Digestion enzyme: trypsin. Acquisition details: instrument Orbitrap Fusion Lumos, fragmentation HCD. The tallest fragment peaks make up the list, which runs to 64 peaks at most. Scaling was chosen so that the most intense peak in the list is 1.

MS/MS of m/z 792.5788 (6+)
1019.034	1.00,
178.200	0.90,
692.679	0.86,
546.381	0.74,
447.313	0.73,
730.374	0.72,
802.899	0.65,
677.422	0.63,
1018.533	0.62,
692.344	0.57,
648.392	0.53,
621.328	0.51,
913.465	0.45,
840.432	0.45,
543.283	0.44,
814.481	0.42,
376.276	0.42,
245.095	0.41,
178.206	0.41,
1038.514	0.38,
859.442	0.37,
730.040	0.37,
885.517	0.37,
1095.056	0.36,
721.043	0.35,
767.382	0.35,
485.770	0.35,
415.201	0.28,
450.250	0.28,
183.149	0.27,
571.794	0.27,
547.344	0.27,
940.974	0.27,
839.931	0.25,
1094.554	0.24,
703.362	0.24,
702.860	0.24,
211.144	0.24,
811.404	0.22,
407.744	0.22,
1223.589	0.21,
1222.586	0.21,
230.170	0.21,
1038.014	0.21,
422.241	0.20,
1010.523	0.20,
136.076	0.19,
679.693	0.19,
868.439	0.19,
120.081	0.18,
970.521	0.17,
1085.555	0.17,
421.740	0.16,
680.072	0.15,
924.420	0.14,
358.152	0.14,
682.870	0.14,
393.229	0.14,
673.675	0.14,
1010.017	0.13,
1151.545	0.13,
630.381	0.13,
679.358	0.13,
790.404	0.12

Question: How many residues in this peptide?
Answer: Number of residues: 40.

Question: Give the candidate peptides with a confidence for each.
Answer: [+229.1629]-AFVTHGGAN[+0.9840]GVYEAIYHGIPM[+15.9949]IGIPLFGEQHDNIAHMVAK[+229.1629] - 0.95

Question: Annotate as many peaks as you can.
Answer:
- y1, 376.276
- y2, 447.313
- y3, 546.381
- y4, 677.422
- y5, 814.481
- y5++, 407.744
- y6, 885.517
- y10++, 682.870
- y13++, 839.931
- y14++, 913.465
- y16++, 1018.533
- y16+++, 679.358
- b3, 547.344
- b4, 648.392
- b5++, 393.229
- b6++, 421.740
- b7++, 450.250
- b8++, 485.770
- b9, 1085.555
- b9++, 543.283
- b10++, 571.794
- b11++, 621.328
- b12++, 702.860
- b13++, 767.382
- b14++, 802.899
- b15++, 859.442
- b16++, 940.974
- b18++, 1038.014
- b18+++, 692.344
- b19++, 1094.554
- b19+++, 730.040
- y16-NH3++, 1010.017
- b4-H2O, 630.381
- int. IP-CO, 183.149
- int. IP, 211.144
- int. PM[+15.9949], 245.095
- int. YHG, 358.152
- int. GIPM[+15.9949], 415.201
- F immonium, 120.081
- Y immonium, 136.076
- whole tag, 230.170
- y16+++ iso1, 679.693
- b18+++ iso1, 692.679
- b12++ iso1, 703.362
- b19+++ iso1, 730.374
- y13++ iso1, 840.432
- y16-NH3++ iso1, 1010.523
- y16++ iso1, 1019.034
- b18++ iso1, 1038.514
- b19++ iso1, 1095.056